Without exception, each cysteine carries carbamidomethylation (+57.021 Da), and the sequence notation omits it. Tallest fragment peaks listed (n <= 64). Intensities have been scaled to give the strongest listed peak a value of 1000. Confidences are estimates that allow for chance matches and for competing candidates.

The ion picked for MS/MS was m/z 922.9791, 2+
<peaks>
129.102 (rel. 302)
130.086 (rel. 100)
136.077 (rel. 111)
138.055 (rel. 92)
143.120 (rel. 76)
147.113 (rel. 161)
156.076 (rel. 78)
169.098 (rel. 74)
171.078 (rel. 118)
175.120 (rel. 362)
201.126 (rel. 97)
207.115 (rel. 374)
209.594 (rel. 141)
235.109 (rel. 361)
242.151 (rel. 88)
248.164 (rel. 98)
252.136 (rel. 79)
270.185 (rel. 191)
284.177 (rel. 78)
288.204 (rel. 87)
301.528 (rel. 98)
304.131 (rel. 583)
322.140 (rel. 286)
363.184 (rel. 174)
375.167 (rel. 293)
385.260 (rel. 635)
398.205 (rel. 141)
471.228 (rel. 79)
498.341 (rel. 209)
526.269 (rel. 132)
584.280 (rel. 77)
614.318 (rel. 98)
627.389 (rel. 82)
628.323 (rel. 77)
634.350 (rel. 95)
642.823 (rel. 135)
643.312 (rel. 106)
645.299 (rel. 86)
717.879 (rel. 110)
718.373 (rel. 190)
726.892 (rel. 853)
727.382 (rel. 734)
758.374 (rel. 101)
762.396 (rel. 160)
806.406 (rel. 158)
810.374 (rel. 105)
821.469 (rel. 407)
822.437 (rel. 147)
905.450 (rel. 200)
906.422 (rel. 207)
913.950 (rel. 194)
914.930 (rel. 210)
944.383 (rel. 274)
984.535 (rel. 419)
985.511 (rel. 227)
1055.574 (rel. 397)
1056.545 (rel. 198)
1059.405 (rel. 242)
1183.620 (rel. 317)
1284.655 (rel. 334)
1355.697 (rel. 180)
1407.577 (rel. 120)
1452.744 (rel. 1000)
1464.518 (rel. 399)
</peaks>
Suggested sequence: SFSAPATQAYGHEIPLR (prob. 0.99)
Calculated mass: 1843.9217 Da
Precursor error: +11.9 ppm
Share of listed intensity explained: 57%
Cleavages seen: 14 of 16
Source protein: Tensin-1 (TNS1, Q9HBL0)
Location: 1150-1166
Taxon: Homo sapiens
Fragment annotation: immonium Y (136.077), internal AP (169.098), y1 (175.120), a2 (207.115), b2 (235.109), y2 (288.204), b3-H2O (304.131), b3 (322.140), b4-H2O (375.167), y3 (385.260), internal PATQ (398.205), y4 (498.341), y5 (627.389), y13-H2O++ (717.879), y13-NH3++ (718.373), y13++ (726.892), y14++ (762.396), y7 (821.469), precursor-H2O++ (913.950), y8 (984.535), y9 (1055.574), y10 (1183.620), y11 (1284.655), y12 (1355.697), y13 (1452.744)

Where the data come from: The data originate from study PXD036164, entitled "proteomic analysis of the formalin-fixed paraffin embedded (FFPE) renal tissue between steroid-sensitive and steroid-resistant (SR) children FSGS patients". Sampled organism(s): Homo sapiens. Experimental condition: material: kidney biopsy, formalin-fixed paraffin-embedded; clinical group: focal segmental glomerulosclerosis (children). The digest was prepared with trypsin. The peptide ions were fragmented by HCD; the mass spectrometer was Q Exactive HF.